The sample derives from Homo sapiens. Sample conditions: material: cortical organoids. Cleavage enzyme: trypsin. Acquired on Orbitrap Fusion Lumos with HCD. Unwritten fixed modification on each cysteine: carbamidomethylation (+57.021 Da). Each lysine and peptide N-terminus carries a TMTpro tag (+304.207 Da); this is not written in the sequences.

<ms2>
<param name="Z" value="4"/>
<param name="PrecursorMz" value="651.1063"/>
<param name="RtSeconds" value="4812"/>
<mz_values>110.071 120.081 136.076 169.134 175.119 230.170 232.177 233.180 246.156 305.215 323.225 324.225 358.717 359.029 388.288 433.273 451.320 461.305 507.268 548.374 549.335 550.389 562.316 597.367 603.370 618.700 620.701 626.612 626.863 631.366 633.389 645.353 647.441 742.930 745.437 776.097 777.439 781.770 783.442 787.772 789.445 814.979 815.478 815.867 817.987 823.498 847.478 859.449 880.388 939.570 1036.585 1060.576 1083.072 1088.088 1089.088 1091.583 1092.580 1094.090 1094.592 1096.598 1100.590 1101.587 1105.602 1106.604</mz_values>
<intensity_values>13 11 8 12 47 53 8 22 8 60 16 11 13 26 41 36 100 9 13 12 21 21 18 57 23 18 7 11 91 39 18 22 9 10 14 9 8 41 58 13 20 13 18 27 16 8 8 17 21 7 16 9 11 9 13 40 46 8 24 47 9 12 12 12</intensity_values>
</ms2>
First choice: QET(ph)VDCLKKFNAR, probability 0.90
Molecular formula: C92[13C]21H189N24[15N]6O34PS
Monoisotopic mass: 2600.3967 Da
Mass error: -0.2 ppm
Cleavages seen: 6 of 12
Observed mass: 2600.396 Da
Residues whose order the peaks leave open: T3-K8, F10-N11
Annotated peaks:
- 120.081: immonium F
- 175.119: y1
- 246.156: y2
- 305.215: intact tag
- 433.273: b1
- 507.268: y4
- 562.316: b2
- 626.612: precursor-H3PO4^4+
- 645.353: b3-H3PO4
- 859.449: b5-H3PO4
- 939.570: y5